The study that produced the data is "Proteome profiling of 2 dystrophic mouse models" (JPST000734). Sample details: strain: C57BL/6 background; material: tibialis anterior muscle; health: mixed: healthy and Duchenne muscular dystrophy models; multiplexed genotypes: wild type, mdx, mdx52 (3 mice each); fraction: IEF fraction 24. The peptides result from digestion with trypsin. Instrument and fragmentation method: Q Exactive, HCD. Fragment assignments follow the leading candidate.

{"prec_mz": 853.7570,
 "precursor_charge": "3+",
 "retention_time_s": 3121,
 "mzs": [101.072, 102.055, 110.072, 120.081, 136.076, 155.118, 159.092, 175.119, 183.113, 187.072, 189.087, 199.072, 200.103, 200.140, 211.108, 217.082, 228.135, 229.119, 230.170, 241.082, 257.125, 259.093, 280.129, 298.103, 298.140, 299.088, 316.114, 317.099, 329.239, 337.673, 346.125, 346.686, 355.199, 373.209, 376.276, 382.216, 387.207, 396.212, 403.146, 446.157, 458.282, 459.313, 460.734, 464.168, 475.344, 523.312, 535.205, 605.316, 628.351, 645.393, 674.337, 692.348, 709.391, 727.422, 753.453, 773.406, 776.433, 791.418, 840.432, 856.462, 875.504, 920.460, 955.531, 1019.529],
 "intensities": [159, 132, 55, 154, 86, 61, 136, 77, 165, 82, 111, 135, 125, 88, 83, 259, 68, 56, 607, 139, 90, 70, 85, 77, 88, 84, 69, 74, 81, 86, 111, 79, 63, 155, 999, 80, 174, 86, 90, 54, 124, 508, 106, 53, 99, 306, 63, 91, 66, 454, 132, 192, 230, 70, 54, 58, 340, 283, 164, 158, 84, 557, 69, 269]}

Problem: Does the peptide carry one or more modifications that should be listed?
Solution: Yes, report a TMT 6/10/11-plex tag on the N-terminus, oxidation on M3, oxidation on M17 and a TMT 6/10/11-plex tag on K18.

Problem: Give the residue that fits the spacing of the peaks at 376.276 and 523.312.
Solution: The difference is 147.036, which corresponds to methionine (M) with oxidation, residue mass 147.035.

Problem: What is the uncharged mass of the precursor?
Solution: Evaluating 3 × (m/z − 1.00728) gives 2558.249 Da.

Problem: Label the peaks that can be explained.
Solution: y1 +K[TMT6plex] = 376.276; y2 +M[Oxidation] = 523.312; y3 +W = 709.391; y3(2+) = 355.199; y4 +M = 840.432; b1 +[TMT6plex]-V = 329.239; b2 +E = 458.282; b3 +M[Oxidation] = 605.316; b4 +S = 692.348; b5 +V = 791.418; b6 +E = 920.460; b7 +V = 1019.529; y2-64 = 459.313; y3-64 = 645.393; y3-17(2+) = 346.686; y4-64 = 776.433; y5-64 = 875.504; b4-64 = 628.351; b4-18 = 674.337; b5-64 = 727.422; b5-18 = 773.406; b6-64 = 856.462; b7-64 = 955.531; int GAQ = 257.125; int EEG-18 = 298.103; int EEG = 316.114; int SEE = 346.125; int SEEG = 403.146; imm(Q) = 101.072; imm(E) = 102.055; imm(W) = 159.092; intact tag = 230.170

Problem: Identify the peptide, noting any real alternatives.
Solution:
  [TMT6plex]-VEM[Oxidation]SVEVSEEGAQVMWM[Oxidation]K[TMT6plex] (almost certain)